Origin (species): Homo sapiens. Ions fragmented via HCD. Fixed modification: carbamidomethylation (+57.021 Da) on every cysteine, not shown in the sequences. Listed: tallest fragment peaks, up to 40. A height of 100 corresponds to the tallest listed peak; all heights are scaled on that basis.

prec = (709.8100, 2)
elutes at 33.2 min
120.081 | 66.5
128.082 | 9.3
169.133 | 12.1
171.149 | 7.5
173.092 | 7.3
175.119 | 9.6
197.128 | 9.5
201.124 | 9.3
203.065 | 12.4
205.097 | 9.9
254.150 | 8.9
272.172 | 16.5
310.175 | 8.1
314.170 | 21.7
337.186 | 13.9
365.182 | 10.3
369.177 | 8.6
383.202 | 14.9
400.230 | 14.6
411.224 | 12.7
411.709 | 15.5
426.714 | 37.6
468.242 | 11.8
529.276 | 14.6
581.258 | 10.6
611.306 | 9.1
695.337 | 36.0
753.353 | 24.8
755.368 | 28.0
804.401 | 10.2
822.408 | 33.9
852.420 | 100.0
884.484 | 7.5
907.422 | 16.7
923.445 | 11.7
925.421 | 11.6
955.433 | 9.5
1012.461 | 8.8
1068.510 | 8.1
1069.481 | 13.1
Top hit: DFGSCPPEEQPR [90%]
PTMs: only the fixed ones
Chemical formula: C59H87N17O22S
Theoretical neutral mass: 1417.5932 Da
Error: +8.6 ppm
Explained intensity: 47%
Bond coverage: 7 of 11
Taxon: Homo sapiens
Measured neutral mass: 1417.605 Da
Marked peaks: 852.420 [y7] | 120.081 [imm F] | 426.714 [y7^2] | 755.368 [y6] | 272.172 [y2] | 383.202 [y3-NH3] | 529.276 [y4] | 400.230 [y3] | 581.258 [int. PPEEQ] | 205.097 [int. FG] | 175.119 [y1] | 1012.461 [y8]